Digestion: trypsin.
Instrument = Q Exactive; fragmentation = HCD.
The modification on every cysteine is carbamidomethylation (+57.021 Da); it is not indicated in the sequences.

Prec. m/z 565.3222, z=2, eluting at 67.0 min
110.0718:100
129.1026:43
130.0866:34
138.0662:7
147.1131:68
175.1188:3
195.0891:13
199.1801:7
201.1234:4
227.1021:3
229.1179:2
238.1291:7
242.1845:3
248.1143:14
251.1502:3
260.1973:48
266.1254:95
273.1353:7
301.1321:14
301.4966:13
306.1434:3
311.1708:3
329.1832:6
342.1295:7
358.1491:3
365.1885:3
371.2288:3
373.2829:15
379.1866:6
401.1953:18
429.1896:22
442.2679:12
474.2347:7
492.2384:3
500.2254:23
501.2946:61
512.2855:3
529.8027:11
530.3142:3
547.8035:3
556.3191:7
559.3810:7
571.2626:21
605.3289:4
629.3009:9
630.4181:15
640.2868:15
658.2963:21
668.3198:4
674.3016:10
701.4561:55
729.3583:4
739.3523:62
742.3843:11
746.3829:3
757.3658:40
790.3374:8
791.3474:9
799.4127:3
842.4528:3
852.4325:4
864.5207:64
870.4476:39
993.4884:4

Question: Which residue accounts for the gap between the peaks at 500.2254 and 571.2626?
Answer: Observed 71.0372, residue mass 71.0371, matched to alanine (A).

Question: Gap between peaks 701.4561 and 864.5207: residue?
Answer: For a gap of 163.0646, the match is tyrosine (Y), with residue mass 163.0633.

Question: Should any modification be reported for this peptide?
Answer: No modifications to list.

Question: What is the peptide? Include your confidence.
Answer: AGHYAASVIIK
Posterior probability: 0.99

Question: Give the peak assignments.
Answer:
110.0718 → H immonium
266.1254 → b3+
147.1131 → y1+
864.5207 → y8+
739.3523 → b8-H2O+
501.2946 → y9++
701.4561 → y7+
260.1973 → y2+
129.1026 → y1-H2O+
757.3658 → b8+
870.4476 → b9+
130.0866 → y1-NH3+
500.2254 → b5+
429.1896 → b4+
571.2626 → b6+
658.2963 → b7+
401.1953 → a4+
630.4181 → y6+
373.2829 → y3+
640.2868 → b7-H2O+
301.1321 → internal HY
248.1143 → b3-H2O+
195.0891 → internal GH
529.8027 → y10++
556.3191 → prec-H2O++
559.3810 → y5+
238.1291 → a3+
273.1353 → internal HY-CO
379.1866 → b8++
329.1832 → internal AASV
852.4325 → b9-H2O+
842.4528 → a9+
371.2288 → internal ASVI
242.1845 → y2-H2O+
306.1434 → internal YAA
358.1491 → internal GHY

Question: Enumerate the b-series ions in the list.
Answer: b3, b4, b5, b6, b7, b8 and b9.

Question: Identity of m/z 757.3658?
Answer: That peak, m/z 757.3658, is b8+: the first 8 residues (AGHYAASV), charge 1+.